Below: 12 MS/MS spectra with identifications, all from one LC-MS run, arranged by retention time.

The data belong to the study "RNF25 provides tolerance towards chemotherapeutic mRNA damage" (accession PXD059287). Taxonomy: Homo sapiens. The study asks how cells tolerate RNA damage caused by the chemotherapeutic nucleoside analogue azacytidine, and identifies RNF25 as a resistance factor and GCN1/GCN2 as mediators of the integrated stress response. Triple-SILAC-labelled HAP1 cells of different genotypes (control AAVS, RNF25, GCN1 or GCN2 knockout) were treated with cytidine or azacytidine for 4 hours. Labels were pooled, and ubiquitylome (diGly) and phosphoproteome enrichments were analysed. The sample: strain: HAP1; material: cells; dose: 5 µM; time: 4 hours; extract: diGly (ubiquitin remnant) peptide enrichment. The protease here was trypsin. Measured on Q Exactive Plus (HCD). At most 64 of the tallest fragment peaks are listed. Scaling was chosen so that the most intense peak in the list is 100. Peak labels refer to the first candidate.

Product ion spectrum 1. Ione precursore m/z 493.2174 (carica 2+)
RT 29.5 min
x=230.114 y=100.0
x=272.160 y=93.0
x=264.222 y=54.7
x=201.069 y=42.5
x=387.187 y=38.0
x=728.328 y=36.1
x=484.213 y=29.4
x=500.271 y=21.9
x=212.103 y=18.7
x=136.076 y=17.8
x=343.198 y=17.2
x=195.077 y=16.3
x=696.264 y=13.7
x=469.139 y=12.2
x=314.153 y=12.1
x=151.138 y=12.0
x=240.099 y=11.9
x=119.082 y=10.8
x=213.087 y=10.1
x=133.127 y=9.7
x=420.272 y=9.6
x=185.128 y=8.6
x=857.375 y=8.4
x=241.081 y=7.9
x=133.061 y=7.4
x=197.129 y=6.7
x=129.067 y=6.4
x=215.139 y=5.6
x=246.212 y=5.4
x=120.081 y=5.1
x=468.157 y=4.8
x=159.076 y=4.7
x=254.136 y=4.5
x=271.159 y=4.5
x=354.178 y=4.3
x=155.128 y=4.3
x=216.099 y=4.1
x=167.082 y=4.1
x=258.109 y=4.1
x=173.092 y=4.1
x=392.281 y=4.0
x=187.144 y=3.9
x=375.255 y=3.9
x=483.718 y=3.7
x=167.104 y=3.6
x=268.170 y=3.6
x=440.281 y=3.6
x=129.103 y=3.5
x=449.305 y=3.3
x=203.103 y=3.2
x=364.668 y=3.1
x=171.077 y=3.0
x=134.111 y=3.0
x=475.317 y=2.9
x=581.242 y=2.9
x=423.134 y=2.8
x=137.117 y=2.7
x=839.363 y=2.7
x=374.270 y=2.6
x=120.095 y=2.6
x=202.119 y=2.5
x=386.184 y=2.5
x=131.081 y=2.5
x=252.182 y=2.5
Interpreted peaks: [(185.128, "y1 +R[+10.0083]"), (272.160, "y2 +S"), (387.187, "y3 +D"), (500.271, "y4 +L"), (728.328, "y5 +C[+125.0477]"), (364.668, "y5++"), (857.375, "y6 +E"), (258.109, "b2 +QE"), (839.363, "y6-H2O"), (240.099, "b2-H2O"), (241.081, "b2-NH3"), (468.157, "b3-H2O"), (469.139, "b3-NH3"), (581.242, "b4-H2O"), (696.264, "b5-H2O"), (230.114, "a2"), (484.213, "precursor-H2O++")]
Assignment: QEC[+125.0477]LDSR[+10.0083]
Confidence: strong
Alternative assignments: -

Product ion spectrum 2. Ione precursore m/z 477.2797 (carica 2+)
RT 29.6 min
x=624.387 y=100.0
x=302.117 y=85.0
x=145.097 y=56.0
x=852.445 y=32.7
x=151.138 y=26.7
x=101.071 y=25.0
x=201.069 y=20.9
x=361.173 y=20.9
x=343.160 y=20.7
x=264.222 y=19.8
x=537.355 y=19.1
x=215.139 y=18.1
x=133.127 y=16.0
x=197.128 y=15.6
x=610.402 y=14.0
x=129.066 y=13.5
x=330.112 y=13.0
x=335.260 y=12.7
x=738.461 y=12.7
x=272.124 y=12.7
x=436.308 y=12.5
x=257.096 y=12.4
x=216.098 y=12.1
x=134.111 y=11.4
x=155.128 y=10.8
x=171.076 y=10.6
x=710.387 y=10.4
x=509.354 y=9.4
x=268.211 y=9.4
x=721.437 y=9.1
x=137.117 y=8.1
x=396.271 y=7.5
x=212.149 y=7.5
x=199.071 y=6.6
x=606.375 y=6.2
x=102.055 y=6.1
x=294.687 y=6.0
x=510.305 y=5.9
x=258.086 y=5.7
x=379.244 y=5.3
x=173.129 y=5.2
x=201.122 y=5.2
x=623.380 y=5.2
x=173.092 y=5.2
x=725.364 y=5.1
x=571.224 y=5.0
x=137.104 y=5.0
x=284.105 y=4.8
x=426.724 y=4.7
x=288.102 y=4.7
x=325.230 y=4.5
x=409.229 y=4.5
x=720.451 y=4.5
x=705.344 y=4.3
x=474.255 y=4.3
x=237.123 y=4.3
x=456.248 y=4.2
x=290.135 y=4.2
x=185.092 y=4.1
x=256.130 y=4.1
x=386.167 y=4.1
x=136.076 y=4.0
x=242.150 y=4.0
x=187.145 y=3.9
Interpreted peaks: [(155.128, "y1 +K[Label:13C(6)15N(2)]"), (268.211, "y2 +L"), (396.271, "y3 +Q"), (509.354, "y4 +L"), (610.402, "y5 +T"), (738.461, "y6 +Q"), (216.098, "b2 +TN"), (137.117, "y1-H2O"), (379.244, "y3-NH3"), (720.451, "y6-H2O"), (721.437, "y6-NH3"), (199.071, "b2-NH3"), (101.071, "imm Q")]
Assignment: TNQTLQLK[Label:13C(6)15N(2)]
Confidence: strong
Alternative assignments: -
Bonds covered: 6 of 7; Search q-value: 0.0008

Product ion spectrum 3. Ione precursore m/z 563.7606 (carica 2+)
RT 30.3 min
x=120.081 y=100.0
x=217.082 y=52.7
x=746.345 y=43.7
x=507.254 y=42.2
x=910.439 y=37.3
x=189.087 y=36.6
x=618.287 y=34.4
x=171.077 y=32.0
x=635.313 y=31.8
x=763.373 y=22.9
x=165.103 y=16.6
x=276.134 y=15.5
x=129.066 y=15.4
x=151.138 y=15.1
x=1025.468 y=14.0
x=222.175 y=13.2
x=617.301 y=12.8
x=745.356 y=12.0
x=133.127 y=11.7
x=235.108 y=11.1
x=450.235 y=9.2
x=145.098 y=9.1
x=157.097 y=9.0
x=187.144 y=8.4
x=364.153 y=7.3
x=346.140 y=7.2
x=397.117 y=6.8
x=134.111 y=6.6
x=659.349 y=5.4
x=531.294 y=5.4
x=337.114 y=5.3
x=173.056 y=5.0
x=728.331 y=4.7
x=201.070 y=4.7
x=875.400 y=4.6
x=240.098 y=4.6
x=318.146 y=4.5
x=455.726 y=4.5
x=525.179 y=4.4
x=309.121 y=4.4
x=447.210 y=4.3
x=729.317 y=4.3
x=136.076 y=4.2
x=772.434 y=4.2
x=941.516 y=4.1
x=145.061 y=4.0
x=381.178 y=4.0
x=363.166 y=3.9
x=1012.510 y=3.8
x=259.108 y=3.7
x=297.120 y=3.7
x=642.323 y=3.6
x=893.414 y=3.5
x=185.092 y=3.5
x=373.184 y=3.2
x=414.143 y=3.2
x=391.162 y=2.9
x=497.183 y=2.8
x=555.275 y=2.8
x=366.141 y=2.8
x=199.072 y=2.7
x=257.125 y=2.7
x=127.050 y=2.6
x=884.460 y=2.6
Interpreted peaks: [(151.138, "y1 +K[+4.0251]"), (222.175, "y2 +A"), (450.235, "y3 +C[+125.0477]"), (507.254, "y4 +G"), (635.313, "y5 +Q"), (763.373, "y6 +Q"), (910.439, "y7 +F"), (455.726, "y7++"), (1025.468, "y8 +D"), (217.082, "b2 +TD"), (364.153, "b3 +F"), (133.127, "y1-H2O"), (134.111, "y1-NH3"), (618.287, "y5-NH3"), (746.345, "y6-NH3"), (893.414, "y7-NH3"), (447.210, "y7-NH3++"), (199.072, "b2-H2O"), (346.140, "b3-H2O"), (189.087, "a2"), (257.125, "internal QQ"), (276.134, "internal FQ"), (391.162, "internal DFQ"), (414.143, "internal QGC[+125.0477]"), (120.081, "imm F")]
Assignment: TDFQQGC[+125.0477]AK[+4.0251]
Confidence: strong
Alternative assignments: -

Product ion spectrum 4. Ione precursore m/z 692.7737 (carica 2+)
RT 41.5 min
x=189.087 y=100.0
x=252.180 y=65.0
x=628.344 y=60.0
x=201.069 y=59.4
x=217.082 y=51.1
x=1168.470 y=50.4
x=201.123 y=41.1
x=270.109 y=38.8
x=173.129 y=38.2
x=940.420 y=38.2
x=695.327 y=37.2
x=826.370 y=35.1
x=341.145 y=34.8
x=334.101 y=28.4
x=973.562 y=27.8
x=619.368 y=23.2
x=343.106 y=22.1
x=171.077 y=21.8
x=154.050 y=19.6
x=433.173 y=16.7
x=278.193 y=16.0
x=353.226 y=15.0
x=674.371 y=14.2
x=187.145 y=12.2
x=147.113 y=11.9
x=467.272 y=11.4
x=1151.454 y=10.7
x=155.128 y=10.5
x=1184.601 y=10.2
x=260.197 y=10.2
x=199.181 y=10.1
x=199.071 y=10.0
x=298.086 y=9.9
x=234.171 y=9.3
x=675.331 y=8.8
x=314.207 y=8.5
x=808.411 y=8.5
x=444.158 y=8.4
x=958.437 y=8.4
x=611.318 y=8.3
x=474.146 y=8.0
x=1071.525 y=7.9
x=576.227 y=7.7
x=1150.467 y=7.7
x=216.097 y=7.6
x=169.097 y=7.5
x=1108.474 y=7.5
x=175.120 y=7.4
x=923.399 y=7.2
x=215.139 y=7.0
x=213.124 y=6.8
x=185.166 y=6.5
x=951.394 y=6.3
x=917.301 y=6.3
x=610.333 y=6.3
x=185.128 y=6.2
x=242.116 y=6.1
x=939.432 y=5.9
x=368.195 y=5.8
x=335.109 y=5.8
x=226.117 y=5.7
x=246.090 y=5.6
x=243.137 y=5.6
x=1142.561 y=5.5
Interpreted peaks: [(155.128, "y1 +K[+8.0142]"), (252.180, "y2 +P"), (353.226, "y3 +T"), (467.272, "y4 +N"), (695.327, "y5 +C[+125.0477]"), (826.370, "y6 +M"), (940.420, "y7 +N"), (1168.470, "y8 +C[+125.0477]"), (217.082, "b2 +SE"), (234.171, "y2-H2O"), (1150.467, "y8-H2O"), (1151.454, "y8-NH3"), (576.227, "y8-NH3++"), (199.071, "b2-H2O"), (189.087, "a2"), (444.158, "internal C[+125.0477]NT"), (474.146, "internal C[+125.0477]NM")]
Assignment: SEC[+125.0477]NMC[+125.0477]NTPK[+8.0142]
Confidence: strong
Alternative assignments: -

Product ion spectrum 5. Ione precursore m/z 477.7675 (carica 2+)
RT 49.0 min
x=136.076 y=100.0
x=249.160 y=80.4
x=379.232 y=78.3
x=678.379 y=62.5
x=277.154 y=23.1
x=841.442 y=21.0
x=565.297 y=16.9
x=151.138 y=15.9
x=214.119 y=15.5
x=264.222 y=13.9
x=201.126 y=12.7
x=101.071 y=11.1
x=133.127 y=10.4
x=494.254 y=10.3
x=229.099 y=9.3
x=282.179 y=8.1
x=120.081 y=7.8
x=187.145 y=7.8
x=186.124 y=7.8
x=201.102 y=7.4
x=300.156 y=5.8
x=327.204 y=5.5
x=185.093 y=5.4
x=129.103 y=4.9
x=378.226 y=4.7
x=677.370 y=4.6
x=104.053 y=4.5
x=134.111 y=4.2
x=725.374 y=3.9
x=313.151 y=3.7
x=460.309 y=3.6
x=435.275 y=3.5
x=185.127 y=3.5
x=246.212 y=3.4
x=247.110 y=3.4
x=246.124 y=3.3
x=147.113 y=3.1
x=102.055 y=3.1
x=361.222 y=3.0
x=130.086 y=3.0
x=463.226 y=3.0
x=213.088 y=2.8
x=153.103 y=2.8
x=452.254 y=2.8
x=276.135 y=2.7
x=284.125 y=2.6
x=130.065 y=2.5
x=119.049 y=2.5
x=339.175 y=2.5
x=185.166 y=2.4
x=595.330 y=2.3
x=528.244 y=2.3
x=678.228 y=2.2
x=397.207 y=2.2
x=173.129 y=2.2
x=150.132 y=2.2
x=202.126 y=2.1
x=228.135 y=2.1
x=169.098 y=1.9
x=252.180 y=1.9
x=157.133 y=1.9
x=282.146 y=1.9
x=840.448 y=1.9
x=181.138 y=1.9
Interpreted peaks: [(151.138, "y1 +K[Label:2H(4)]"), (282.179, "y2 +M"), (379.232, "y3 +P"), (494.254, "y4 +D"), (565.297, "y5 +A"), (678.379, "y6 +L"), (841.442, "y7 +Y"), (277.154, "b2 +LY"), (133.127, "y1-H2O"), (134.111, "y1-NH3"), (361.222, "y3-H2O"), (249.160, "a2"), (157.133, "internal LA-CO"), (185.093, "internal DP-CO"), (185.127, "internal LA"), (213.088, "internal DP"), (229.099, "internal PM"), (284.125, "internal ADP"), (300.156, "internal LAD"), (397.207, "internal LADP"), (104.053, "imm M"), (136.076, "imm Y")]
Assignment: LYLADPMK[Label:2H(4)]
Confidence: very strong
Alternative assignments: -
Bonds covered: 7 of 7; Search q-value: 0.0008

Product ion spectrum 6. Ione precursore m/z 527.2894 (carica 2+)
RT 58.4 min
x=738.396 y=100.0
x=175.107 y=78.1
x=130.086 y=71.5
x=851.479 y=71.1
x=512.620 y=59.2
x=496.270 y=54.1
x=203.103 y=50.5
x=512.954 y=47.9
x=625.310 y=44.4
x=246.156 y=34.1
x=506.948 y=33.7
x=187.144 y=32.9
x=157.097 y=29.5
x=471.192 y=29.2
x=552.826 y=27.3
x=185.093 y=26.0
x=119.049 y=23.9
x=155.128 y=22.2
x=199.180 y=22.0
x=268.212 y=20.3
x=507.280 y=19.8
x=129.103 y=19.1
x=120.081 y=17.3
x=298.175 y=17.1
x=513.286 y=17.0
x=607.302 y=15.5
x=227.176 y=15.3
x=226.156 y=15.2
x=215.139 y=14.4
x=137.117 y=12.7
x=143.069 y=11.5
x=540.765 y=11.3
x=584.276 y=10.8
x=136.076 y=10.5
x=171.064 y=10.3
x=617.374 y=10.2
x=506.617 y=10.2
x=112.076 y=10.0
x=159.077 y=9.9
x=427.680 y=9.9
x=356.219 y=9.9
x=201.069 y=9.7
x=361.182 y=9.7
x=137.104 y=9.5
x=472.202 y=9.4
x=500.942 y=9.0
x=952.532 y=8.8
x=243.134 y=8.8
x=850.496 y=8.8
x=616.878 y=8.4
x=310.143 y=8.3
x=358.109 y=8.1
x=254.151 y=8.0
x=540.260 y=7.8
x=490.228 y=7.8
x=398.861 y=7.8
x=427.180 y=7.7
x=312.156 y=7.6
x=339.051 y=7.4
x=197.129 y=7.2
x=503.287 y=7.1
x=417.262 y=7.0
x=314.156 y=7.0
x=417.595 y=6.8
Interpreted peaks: [(155.128, "y1 +K[+8.0142]"), (268.212, "y2 +L"), (496.270, "y3 +C[+125.0477]"), (625.310, "y4 +E"), (738.396, "y5 +I"), (851.479, "y6 +I"), (952.532, "y7 +T"), (203.103, "b2 +TT"), (137.117, "y1-H2O"), (607.302, "y4-H2O"), (185.093, "b2-H2O"), (298.175, "b3-H2O"), (175.107, "a2"), (356.219, "internal IIE"), (471.192, "internal IEC[+125.0477]"), (584.276, "internal IIEC[+125.0477]")]
Assignment: TTIIEC[+125.0477]LK[+8.0142]
Confidence: strong
Alternative assignments: -

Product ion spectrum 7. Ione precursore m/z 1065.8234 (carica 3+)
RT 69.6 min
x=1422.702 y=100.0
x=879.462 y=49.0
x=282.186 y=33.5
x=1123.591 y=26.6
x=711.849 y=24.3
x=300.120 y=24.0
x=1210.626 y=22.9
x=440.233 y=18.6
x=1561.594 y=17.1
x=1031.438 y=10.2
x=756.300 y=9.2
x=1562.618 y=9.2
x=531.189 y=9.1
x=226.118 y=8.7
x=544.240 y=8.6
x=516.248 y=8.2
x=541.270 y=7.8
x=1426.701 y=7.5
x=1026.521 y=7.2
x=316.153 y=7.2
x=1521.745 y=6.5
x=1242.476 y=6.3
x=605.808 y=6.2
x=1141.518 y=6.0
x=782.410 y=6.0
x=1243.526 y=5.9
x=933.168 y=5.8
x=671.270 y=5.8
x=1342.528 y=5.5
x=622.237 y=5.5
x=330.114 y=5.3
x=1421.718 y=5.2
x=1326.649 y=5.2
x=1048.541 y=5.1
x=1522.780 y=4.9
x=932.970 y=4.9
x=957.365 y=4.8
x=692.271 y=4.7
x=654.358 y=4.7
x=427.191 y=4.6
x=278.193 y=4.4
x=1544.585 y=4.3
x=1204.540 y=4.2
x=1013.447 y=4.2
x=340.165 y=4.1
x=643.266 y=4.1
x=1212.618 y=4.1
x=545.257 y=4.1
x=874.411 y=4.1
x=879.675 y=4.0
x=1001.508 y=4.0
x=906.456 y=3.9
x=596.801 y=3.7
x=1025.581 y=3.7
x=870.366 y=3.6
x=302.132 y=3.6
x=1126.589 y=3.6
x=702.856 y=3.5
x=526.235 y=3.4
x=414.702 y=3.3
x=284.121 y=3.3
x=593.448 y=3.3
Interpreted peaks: [(282.186, "y2 +TR[+6.0201]"), (541.270, "y5 +GSD"), (654.358, "y6 +L"), (782.410, "y8 +GA"), (879.462, "y9 +P"), (440.233, "y9++"), (1026.521, "y10 +F"), (1123.591, "y11 +P"), (1210.626, "y12 +S"), (605.808, "y12++"), (1422.702, "y14 +PD"), (711.849, "y14++"), (1521.745, "y15 +V"), (330.114, "b2 +TC[+125.0477]"), (531.189, "b4 +NS"), (756.300, "b6 +PQ"), (957.365, "b8 +NS"), (1561.594, "b14"), (596.801, "y12-H2O++"), (702.856, "y14-H2O++"), (1242.476, "b11-H2O"), (1342.528, "b12-NH3"), (1544.585, "b14-NH3"), (226.118, "internal PQ"), (300.120, "internal PDS"), (302.132, "internal DSV"), (316.153, "internal SDI"), (427.191, "internal NSPQ"), (544.240, "internal PDSPF"), (643.266, "internal PQNSTD")]
Assignment: TC[+125.0477]NSPQNSTDSVSDIVPDSPFPGALGSDTR[+6.0201]
Confidence: strong
Alternative assignments: -

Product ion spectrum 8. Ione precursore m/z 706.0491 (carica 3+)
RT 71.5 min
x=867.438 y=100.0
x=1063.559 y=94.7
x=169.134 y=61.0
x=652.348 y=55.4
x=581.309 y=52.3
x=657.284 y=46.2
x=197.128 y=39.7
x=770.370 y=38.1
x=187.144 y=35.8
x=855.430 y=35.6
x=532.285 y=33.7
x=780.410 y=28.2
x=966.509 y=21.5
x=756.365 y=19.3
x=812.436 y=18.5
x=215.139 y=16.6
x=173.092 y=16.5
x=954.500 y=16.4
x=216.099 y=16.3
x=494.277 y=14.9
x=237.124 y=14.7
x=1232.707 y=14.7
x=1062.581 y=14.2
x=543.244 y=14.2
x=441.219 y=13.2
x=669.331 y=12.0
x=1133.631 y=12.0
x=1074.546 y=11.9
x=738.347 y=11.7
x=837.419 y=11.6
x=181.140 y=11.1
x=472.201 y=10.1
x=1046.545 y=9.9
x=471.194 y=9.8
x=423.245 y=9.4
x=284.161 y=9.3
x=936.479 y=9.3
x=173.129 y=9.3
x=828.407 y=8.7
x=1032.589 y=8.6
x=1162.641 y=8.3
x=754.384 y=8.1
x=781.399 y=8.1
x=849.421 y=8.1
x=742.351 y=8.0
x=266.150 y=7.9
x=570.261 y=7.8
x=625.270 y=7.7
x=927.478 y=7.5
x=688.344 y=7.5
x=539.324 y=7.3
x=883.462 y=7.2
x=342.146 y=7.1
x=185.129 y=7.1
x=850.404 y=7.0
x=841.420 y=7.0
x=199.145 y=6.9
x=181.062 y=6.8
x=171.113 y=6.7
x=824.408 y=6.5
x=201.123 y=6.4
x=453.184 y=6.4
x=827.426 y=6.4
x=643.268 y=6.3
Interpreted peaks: [(181.140, "y1 +R[+6.0201]"), (423.245, "y3 +NQ"), (494.277, "y4 +A"), (581.309, "y5 +S"), (652.348, "y6 +A"), (780.410, "y7 +Q"), (867.438, "y8 +S"), (966.509, "y9 +V"), (1063.559, "y10 +P"), (532.285, "y10++"), (1162.641, "y11 +V"), (173.092, "b2 +TA"), (643.268, "b5 +IEC[+125.0477]"), (756.365, "b6 +L"), (855.430, "b7 +V"), (954.500, "b8 +V"), (849.421, "y8-H2O"), (850.404, "y8-NH3"), (1046.545, "y10-NH3"), (625.270, "b5-H2O"), (738.347, "b6-H2O"), (837.419, "b7-H2O"), (936.479, "b8-H2O"), (169.134, "internal VP-CO"), (185.129, "internal AI"), (197.128, "internal VP"), (199.145, "internal VV"), (216.099, "internal SQ"), (266.150, "internal PVS-H2O"), (284.161, "internal PVS"), (441.219, "internal C[+125.0477]LV"), (453.184, "internal IEC[+125.0477]-H2O"), (471.194, "internal IEC[+125.0477]"), (570.261, "internal EC[+125.0477]LV")]
Assignment: TAIEC[+125.0477]LVVVPVSQASANQR[+6.0201]
Confidence: strong
Alternative assignments: -

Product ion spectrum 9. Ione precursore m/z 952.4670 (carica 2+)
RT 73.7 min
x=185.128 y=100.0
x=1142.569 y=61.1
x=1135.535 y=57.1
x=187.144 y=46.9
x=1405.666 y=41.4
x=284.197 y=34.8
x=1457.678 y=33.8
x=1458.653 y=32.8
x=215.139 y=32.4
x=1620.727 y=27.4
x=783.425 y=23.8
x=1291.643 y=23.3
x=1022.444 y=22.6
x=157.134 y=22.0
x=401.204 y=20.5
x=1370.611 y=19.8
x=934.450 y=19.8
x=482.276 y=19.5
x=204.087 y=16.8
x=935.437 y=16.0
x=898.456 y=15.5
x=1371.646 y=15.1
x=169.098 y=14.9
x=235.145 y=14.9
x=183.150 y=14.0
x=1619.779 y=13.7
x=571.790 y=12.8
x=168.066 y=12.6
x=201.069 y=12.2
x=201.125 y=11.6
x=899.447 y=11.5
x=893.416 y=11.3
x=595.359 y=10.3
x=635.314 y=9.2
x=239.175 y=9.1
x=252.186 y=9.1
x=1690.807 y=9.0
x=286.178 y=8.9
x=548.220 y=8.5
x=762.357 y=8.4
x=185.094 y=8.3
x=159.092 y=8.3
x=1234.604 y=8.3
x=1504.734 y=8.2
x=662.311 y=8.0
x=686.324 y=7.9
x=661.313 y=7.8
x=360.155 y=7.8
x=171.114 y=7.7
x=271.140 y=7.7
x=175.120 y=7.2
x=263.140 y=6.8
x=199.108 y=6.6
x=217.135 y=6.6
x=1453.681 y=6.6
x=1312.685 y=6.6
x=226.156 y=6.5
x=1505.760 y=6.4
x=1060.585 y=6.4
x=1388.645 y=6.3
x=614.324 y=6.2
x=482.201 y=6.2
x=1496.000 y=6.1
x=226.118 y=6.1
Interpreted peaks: [(252.186, "y2 +TK[+4.0251]"), (482.276, "y4 +TE"), (595.359, "y5 +I"), (783.425, "y7 +GM"), (898.456, "y8 +D"), (1142.569, "y10 +PF"), (571.790, "y10++"), (1370.611, "y11 +C[+125.0477]"), (1457.678, "y12 +S"), (1620.727, "y13 +Y"), (185.128, "b2 +IA"), (284.197, "b3 +V"), (762.357, "b6 +YSC[+125.0477]"), (157.134, "a2"), (360.155, "internal PFD"), (548.220, "internal PFDGM")]
Assignment: IAVYSC[+125.0477]PFDGMITETK[+4.0251]
Confidence: strong
Alternative assignments: -

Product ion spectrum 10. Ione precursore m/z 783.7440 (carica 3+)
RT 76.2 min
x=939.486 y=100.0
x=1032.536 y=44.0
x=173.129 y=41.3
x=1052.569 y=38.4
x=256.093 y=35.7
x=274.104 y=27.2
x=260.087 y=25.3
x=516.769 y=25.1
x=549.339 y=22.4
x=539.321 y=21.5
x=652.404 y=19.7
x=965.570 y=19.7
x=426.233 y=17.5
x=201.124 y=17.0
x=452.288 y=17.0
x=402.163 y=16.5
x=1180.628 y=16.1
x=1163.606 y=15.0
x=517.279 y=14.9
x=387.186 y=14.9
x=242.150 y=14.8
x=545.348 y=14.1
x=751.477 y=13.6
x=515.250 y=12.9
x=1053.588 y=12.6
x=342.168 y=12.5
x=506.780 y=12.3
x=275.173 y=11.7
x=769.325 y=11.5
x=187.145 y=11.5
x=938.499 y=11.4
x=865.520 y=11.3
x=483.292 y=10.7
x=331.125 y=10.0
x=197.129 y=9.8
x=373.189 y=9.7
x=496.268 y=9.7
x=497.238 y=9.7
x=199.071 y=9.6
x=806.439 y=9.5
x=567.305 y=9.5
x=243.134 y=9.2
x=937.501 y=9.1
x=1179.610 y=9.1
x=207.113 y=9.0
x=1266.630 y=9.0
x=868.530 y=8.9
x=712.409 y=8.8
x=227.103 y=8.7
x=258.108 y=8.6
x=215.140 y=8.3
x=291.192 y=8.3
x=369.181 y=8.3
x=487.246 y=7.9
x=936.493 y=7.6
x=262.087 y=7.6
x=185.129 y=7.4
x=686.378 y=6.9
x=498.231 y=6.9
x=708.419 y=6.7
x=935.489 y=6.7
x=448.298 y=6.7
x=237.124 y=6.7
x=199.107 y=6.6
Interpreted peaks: [(806.439, "y7"), (935.489, "y8 +E"), (1032.536, "y9 +P"), (516.769, "y9++"), (1179.610, "y10 +F"), (1266.630, "y11 +S"), (426.233, "b4"), (539.321, "b5 +I"), (652.404, "b6 +L"), (751.477, "b7 +V"), (865.520, "b8 +N"), (936.493, "y8 isotope")]
Assignment: SPQLILVNM[+15.9949]ASFPEC[+125.0477]TAAAIK[+4.0251]
Confidence: strong
Alternative assignments: -

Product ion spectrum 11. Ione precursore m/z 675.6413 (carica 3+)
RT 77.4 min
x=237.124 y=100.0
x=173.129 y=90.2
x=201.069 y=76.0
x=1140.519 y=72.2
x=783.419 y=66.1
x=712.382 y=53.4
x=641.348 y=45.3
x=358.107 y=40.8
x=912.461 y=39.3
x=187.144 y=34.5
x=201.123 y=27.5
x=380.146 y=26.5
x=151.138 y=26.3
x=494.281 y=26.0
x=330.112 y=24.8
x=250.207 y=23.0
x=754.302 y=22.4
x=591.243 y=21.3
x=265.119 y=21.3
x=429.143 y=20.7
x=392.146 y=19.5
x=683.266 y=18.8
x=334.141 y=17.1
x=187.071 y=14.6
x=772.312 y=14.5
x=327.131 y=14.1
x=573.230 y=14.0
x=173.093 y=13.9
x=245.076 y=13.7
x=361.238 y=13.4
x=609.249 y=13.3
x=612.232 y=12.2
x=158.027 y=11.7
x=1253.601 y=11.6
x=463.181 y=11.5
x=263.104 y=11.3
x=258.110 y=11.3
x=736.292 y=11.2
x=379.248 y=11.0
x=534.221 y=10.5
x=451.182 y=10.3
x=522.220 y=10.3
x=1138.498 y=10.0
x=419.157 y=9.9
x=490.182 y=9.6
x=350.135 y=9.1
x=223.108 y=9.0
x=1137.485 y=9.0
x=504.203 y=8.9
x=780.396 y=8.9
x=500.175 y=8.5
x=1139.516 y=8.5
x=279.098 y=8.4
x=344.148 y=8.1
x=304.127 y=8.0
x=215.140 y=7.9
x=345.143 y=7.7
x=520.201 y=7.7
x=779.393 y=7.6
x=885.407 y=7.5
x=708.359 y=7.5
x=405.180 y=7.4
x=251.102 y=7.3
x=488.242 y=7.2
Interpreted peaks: [(151.138, "y1 +K[+4.0251]"), (250.207, "y2 +V"), (379.248, "y3 +E"), (494.281, "y4 +D"), (641.348, "y5 +F"), (712.382, "y6 +A"), (783.419, "y7 +A"), (912.461, "y8 +E"), (1140.519, "y9 +C[+125.0477]"), (1253.601, "y10 +I"), (265.119, "b2 +TY"), (380.146, "b3 +D"), (451.182, "b4 +A"), (522.220, "b5 +A"), (609.249, "b6 +S"), (772.312, "b7 +Y"), (885.407, "b8 +I"), (361.238, "y3-H2O"), (504.203, "b5-H2O"), (591.243, "b6-H2O"), (754.302, "b7-H2O"), (237.124, "a2"), (187.071, "internal DA"), (223.108, "internal SY-CO"), (245.076, "internal DE"), (251.102, "internal SY"), (258.110, "internal DAA"), (263.104, "internal FD"), (279.098, "internal YD"), (330.112, "internal C[+125.0477]E-CO"), (334.141, "internal AFD"), (344.148, "internal DEV"), (345.143, "internal DAAS"), (350.135, "internal YDA"), (358.107, "internal C[+125.0477]E"), (392.146, "internal FDE"), (405.180, "internal AAFD"), (429.143, "internal C[+125.0477]EA"), (463.181, "internal AFDE")]
Assignment: TYDAASYIC[+125.0477]EAAFDEVK[+4.0251]
Confidence: strong
Alternative assignments: -

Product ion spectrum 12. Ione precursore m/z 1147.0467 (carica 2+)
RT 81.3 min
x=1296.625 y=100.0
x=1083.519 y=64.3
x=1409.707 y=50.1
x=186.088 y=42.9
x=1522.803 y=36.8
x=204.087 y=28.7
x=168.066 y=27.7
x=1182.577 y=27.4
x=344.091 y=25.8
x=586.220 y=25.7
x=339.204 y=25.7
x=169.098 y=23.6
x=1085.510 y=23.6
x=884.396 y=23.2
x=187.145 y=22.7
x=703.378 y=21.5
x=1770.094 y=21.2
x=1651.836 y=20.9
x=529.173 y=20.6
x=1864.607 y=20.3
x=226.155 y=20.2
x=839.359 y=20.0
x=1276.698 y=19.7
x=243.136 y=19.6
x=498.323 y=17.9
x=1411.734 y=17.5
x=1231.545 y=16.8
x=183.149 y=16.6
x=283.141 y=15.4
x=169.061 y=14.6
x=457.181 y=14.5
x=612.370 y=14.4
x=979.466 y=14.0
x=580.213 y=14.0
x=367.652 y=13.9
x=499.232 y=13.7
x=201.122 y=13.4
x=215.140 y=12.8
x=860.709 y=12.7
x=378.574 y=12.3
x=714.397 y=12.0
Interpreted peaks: [(498.323, "y4"), (612.370, "y5 +N"), (1083.519, "y8 +C[+125.0477]NE"), (1182.577, "y9 +V"), (1296.625, "y10 +N"), (1409.707, "y11 +I"), (1522.803, "y12 +L"), (1651.836, "y13 +E"), (186.088, "b2 +GQ"), (529.173, "b4 +C[+125.0477]D"), (884.396, "b7 +LEL"), (169.061, "b2-NH3"), (979.466, "b8-H2O"), (201.122, "internal SL"), (215.140, "internal LE-CO"), (243.136, "internal LE"), (344.091, "internal C[+125.0477]D"), (457.181, "internal C[+125.0477]DL"), (586.220, "internal C[+125.0477]DLE")]
Assignment: GQC[+125.0477]DLELINVC[+125.0477]NENSLFK[+4.0251]
Confidence: strong
Alternative assignments: -